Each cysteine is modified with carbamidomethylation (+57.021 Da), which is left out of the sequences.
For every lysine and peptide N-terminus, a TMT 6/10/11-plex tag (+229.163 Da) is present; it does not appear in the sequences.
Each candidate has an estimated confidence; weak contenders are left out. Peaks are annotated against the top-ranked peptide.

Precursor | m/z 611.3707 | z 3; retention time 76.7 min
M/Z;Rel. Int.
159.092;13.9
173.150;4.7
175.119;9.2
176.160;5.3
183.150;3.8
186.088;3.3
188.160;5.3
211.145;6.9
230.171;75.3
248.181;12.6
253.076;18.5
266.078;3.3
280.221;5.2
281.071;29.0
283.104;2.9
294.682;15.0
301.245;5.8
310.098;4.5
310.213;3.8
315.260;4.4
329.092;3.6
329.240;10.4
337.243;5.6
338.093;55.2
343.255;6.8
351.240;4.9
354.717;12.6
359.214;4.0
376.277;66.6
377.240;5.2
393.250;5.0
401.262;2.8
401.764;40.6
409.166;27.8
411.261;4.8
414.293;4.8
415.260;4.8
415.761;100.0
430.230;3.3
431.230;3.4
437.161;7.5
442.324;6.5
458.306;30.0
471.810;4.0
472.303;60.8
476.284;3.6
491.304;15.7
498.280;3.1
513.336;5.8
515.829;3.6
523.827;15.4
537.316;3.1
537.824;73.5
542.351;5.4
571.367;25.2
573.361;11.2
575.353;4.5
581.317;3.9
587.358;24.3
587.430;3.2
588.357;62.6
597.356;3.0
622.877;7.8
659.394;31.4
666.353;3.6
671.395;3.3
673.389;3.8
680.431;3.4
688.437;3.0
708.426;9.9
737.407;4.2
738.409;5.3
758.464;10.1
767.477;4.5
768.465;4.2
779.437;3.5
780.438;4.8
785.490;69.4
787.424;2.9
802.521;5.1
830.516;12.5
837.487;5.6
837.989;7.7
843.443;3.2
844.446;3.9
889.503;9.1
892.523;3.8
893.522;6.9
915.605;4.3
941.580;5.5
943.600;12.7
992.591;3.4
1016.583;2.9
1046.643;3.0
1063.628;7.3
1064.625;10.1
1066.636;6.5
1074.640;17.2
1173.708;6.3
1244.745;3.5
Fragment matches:
415.761: b3^2
230.171: tag ion
537.824: b5^2
376.277: y1
588.357: y3
472.303: b4^2
659.394: y4
587.358: b6^2
1074.640: b5
491.304: y2
294.682: y3^2
943.600: b4
830.516: b3
758.464: y5
889.503: y6
622.877: b7^2
1173.708: b6
802.521: a3
351.240: b2^2
915.605: a4
1244.745: b7
587.430: b1
1046.643: a5
Interpretation: KNEIMVAPDK - 0.99
Modified residues: only the fixed ones | Formula: C73[13C]12H145N16[15N]3O22S | Theoretical neutral mass: 1831.0846 Da | Mass error: +3.1 ppm | Explained intensity: 48% | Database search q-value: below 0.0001 | Protein: Dynein light chain roadblock-type 1 (Dynlrb1, P62627) | Observed mass: 1831.090 Da | Residues the ladder does not order: none

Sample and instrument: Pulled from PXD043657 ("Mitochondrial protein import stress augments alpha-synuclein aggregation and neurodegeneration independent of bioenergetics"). Derived from Mus musculus. Recorded for this sample: material: spinal cord, Triton X-100 insoluble fraction; extract: 0.5% Triton X-100 insoluble fraction. The digestion used trypsin. Acquisition instrument: Orbitrap Fusion Lumos.